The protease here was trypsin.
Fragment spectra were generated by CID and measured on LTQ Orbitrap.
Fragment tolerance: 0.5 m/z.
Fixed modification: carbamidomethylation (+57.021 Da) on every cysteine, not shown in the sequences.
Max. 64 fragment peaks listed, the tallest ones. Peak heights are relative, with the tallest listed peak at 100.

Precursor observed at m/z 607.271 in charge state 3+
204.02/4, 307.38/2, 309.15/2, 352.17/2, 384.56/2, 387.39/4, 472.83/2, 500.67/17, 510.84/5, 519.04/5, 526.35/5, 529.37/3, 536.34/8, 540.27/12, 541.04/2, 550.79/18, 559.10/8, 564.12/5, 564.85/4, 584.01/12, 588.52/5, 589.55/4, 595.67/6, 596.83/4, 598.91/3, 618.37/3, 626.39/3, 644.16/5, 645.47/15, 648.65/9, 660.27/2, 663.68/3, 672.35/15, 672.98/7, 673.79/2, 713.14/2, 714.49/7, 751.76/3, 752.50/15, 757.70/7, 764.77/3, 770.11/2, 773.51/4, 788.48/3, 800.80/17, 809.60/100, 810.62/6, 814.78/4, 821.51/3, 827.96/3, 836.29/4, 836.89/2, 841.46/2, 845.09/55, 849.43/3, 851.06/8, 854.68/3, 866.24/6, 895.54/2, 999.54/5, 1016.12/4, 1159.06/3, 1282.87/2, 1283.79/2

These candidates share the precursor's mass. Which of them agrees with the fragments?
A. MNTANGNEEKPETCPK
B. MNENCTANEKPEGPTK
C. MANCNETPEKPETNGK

Answer: C
Matched b and y ions stand at 5 for A, 7 for B and 15 for C.

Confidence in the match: 99%
Matched peaks: y2 (204.02), y7(2+) (387.39), y9(2+) (500.67), y14(3+) (540.27), y10(2+) (550.79), b10(2+) (588.52), y6 (645.47), y12(2+) (672.35), y13(2+) (752.50), y7 (773.51), y14(2+) (809.60), y15(2+) (845.09), y9 (999.54)